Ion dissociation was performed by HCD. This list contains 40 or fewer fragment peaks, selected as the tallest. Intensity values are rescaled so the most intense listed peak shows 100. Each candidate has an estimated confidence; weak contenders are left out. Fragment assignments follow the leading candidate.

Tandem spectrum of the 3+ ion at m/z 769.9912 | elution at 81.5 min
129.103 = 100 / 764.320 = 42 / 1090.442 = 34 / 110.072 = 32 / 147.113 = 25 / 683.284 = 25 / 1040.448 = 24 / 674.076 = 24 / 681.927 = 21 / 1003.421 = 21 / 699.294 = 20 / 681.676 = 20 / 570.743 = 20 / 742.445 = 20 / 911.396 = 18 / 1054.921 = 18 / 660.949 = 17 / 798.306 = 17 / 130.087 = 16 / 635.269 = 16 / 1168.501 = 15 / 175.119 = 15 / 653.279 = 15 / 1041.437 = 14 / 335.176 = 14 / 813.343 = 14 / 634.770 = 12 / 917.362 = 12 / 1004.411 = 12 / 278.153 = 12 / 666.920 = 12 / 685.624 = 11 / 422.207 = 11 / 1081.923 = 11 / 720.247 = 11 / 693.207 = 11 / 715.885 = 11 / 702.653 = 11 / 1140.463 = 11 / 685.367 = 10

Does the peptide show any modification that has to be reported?
Yes, modified as follows: carbamidomethylation on C6 and carbamidomethylation on C14.

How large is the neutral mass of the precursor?
Neutral mass = 3 × (m/z − 1.00728) = 2306.952 Da.

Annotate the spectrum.
y1 +K 147.113, y2 +M 278.153, y3 +G 335.176, y4 +S 422.207, y6 +C[Carbamidomethyl]T 683.284, y7 +D 798.306, y8 +L 911.396, y9 +E 1040.448, y10 +Q 1168.501, y11²⁺ +H 653.279, y17²⁺ 1054.921, y18²⁺ +A 1090.442, b8 1003.421, b9 +H 1140.463, b9²⁺ 570.743, b10²⁺ +Q 634.770, b11²⁺ +E 699.294, b13²⁺ +LD 813.343, y1-H2O 129.103, y1-NH3 130.087, y15-NH3²⁺ 917.362, y18-NH3²⁺ 1081.923, parent-NH3³⁺ 764.320, imm(H) 110.072, b10²⁺ isotope 635.269

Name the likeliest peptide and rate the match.
KAEEQC[Carbamidomethyl]QEHQELDC[Carbamidomethyl]TSGMK, confident

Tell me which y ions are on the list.
y1, y2, y3, y4, y6, y7, y8, y9, y10, y11, y17 and y18.

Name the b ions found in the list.
b8, b9, b10, b11 and b13.

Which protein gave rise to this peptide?
A-kinase anchor protein 4 (AKAP4, Q5JQC9), residues 672 to 690.